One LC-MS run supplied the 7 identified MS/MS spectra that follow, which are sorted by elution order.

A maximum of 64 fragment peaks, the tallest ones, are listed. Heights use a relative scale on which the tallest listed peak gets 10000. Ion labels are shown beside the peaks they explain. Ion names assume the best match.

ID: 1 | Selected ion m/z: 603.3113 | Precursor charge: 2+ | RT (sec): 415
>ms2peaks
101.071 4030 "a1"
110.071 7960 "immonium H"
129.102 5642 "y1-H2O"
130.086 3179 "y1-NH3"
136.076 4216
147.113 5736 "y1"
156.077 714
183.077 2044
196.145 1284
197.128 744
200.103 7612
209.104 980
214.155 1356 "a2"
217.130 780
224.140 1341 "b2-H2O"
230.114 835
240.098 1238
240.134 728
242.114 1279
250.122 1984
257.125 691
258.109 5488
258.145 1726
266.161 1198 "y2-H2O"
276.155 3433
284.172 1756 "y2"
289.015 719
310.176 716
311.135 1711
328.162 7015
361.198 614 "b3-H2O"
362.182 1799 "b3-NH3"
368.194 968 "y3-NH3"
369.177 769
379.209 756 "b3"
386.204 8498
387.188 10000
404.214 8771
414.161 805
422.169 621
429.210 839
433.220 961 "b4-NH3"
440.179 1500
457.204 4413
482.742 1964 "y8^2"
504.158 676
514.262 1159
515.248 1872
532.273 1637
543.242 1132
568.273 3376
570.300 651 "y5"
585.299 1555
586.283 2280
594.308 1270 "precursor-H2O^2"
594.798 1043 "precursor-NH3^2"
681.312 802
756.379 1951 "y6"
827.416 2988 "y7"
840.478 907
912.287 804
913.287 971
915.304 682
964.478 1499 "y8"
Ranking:
1. QLHAWNATHK (secure)

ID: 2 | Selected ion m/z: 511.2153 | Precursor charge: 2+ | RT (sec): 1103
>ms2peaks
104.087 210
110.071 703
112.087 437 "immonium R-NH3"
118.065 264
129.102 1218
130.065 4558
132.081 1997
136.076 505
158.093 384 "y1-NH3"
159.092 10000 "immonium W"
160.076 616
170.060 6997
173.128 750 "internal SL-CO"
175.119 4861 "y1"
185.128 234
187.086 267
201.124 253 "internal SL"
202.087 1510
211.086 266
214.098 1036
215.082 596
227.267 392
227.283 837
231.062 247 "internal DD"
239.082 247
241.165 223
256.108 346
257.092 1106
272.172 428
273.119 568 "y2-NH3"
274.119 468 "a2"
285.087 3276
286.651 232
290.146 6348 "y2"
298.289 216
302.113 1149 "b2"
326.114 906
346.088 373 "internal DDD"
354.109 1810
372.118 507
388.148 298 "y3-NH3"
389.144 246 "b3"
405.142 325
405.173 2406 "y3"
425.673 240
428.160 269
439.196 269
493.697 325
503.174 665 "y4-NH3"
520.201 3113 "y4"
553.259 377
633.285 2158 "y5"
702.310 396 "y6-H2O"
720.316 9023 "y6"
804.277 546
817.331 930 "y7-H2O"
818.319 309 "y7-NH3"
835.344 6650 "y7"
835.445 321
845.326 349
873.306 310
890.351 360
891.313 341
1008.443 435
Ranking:
1. WDSLDDDR (secure)

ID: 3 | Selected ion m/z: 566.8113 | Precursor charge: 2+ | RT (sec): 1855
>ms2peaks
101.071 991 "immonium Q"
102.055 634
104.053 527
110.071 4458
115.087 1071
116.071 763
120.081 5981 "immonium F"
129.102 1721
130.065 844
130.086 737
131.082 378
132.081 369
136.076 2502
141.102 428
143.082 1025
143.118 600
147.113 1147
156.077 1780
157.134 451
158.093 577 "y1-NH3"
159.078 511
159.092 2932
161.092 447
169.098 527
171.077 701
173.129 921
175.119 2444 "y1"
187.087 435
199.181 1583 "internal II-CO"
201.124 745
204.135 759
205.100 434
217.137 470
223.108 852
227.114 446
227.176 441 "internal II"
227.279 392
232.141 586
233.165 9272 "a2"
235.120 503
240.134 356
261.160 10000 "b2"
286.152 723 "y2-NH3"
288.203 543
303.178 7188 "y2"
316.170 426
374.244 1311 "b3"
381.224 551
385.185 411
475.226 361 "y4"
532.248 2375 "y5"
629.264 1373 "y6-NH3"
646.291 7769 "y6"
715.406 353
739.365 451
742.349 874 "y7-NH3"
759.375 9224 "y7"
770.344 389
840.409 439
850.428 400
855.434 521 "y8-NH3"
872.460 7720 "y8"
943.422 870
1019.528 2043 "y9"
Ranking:
1. IFIINGGDQR (secure)

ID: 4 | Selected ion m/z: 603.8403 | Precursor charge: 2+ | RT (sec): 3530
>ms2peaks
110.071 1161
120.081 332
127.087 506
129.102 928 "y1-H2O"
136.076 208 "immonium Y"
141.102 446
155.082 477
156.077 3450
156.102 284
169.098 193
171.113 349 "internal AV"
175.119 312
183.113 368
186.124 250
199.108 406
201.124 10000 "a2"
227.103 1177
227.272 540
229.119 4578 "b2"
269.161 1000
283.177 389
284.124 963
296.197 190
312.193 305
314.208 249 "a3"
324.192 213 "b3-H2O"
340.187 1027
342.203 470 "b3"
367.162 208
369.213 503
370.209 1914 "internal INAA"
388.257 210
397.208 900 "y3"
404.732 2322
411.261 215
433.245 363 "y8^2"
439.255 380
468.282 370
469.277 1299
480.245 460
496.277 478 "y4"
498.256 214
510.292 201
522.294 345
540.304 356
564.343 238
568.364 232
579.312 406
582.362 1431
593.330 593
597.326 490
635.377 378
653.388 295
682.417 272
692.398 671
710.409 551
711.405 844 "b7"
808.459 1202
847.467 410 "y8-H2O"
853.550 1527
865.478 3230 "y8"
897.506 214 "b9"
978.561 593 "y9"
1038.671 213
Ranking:
1. LDIINAAVSYK (secure)

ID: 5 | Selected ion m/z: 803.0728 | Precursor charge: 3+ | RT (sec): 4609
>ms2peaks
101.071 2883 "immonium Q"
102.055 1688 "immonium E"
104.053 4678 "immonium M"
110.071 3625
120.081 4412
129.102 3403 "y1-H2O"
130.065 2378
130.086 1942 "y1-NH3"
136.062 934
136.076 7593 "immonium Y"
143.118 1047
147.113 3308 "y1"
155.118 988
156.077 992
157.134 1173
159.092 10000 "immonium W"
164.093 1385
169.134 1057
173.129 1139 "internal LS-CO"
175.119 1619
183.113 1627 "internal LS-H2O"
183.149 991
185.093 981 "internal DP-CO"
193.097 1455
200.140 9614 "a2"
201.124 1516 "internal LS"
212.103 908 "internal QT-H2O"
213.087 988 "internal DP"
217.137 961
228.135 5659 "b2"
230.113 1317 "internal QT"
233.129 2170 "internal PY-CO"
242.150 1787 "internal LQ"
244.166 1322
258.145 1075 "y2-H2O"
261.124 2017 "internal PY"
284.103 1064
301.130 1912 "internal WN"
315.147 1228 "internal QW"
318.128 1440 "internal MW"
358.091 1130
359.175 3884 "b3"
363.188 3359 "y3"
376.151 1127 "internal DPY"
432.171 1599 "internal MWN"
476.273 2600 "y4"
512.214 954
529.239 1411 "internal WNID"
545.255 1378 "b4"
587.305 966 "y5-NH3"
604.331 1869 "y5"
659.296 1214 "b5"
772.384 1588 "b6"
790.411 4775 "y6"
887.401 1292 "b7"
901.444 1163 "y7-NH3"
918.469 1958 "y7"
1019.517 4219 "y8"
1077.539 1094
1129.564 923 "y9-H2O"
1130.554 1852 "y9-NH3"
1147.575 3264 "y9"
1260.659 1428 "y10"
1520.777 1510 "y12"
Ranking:
1. NLMWNIDPYLQTQWQLSEK (probable)

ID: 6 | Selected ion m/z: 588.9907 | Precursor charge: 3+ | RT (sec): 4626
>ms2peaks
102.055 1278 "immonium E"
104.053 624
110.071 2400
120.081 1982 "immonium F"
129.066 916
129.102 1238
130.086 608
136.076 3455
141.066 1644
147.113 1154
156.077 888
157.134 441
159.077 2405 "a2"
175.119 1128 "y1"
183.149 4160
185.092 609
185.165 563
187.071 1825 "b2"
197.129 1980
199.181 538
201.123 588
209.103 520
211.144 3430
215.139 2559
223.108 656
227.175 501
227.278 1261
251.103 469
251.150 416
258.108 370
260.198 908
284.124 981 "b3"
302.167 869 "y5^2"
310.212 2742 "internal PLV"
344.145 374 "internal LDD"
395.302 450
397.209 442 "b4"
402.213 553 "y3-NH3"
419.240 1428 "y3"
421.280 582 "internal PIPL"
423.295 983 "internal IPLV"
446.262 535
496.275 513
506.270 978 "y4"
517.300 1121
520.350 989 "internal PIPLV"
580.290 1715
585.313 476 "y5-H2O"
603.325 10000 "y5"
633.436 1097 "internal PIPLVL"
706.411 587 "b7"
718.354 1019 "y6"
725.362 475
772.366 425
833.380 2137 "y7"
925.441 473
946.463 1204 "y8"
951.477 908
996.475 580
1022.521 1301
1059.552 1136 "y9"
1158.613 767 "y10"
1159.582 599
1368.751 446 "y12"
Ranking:
1. GEPIPLVLLDDPSPFR (secure)

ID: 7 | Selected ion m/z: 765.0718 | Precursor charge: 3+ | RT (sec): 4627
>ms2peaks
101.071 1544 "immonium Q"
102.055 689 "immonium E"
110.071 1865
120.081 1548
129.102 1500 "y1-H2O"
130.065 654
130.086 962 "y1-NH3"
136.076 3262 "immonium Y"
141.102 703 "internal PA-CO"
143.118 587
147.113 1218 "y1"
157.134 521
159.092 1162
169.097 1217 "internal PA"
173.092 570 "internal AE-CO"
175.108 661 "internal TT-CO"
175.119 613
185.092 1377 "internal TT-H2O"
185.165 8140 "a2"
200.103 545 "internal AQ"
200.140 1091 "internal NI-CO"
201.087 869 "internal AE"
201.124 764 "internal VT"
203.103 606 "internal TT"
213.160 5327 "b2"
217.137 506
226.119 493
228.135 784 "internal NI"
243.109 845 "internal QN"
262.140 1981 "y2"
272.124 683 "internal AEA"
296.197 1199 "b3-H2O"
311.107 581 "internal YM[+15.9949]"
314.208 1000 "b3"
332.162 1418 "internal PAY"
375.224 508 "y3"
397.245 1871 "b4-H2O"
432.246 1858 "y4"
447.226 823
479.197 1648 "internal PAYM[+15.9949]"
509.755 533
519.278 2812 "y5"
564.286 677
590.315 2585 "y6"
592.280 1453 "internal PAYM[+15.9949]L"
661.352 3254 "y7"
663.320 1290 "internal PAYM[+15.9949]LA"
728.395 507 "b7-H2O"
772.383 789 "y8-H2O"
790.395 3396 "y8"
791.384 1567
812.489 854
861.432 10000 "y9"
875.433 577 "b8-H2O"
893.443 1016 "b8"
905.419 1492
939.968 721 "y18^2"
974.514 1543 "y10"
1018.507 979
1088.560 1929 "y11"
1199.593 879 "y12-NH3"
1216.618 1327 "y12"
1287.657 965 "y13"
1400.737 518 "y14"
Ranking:
1. IVTTPAYM[+15.9949]LAQNIAEAASGIDK (probable)

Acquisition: The sample was digested using trypsin. The experiment used HCD for fragmentation.